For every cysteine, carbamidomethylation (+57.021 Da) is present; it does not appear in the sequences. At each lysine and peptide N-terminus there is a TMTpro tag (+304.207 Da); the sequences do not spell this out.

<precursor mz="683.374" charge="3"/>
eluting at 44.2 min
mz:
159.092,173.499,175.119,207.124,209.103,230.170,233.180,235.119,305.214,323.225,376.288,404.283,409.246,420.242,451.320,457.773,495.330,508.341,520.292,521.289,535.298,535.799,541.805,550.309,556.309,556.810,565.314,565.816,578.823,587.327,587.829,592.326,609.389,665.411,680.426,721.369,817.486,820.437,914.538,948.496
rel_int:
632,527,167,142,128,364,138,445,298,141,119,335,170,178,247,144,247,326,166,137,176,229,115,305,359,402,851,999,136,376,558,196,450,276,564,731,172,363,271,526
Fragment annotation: 451.320 (y1), 508.341 (y2), 609.389 (y3), 680.426 (y4), 817.486 (y5), 409.246 (y5^2+), 914.538 (y6), 457.773 (y6^2+), 420.242 (b1), 521.289 (b2), 592.326 (b3), 721.369 (b4), 820.437 (b5), 948.496 (b6), 541.805 (y7-18^2+), 159.092 (imm(W)), 305.214 (intact tag)
Assignment: DTAEVQWPHATGK (very strong, 99%)
Mods: only the fixed ones
Calculated mass: 2047.0984 Da
Share of listed intensity explained: 42%
Backbone bonds with an ion: 12 of 12
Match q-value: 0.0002
Neutral mass: 2047.100 Da

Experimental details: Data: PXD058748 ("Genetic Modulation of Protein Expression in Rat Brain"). The material is from Rattus norvegicus. The enzyme used for digestion was trypsin. Setup: Orbitrap Fusion, HCD.